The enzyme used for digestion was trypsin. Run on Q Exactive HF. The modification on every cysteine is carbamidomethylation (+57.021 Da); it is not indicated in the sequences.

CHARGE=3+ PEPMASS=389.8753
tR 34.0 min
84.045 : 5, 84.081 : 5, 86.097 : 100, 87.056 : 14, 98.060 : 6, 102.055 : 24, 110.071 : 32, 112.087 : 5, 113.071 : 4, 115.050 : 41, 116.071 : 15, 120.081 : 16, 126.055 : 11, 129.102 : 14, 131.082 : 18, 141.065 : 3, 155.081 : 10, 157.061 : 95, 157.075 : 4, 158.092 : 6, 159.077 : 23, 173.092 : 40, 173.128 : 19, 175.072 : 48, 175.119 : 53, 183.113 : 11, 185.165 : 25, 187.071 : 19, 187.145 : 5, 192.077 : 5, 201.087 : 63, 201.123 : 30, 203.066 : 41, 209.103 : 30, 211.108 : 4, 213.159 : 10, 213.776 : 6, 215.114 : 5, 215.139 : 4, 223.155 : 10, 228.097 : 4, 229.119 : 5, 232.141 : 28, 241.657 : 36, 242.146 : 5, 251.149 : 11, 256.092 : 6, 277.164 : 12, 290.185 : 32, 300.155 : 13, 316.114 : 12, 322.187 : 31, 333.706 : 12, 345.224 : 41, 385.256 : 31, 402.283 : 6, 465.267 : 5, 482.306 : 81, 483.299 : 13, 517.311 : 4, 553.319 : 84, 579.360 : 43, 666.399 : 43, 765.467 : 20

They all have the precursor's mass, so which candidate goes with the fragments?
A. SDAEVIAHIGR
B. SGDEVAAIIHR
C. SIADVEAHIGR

Option A. Series b and y, matched ions: 9 for A, 1 for B and 6 for C.

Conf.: 0.99
What each peak is: E-H2O immonium (84.045) | L/I immonium (86.097) | E immonium (102.055) | H immonium (110.071) | R-NH3 immonium (112.087) | y1-NH3 (158.092) | a2 (175.072) | y1 (175.119) | b2 (203.066) | y2-NH3 (215.114) | y2 (232.141) | b3-H2O (256.092) | y5++ (277.164) | internal AEV (300.155) | internal DAE (316.114) | internal IAH (322.187) | y6++ (333.706) | y3 (345.224) | y5 (553.319) | y6 (666.399) | y7 (765.467)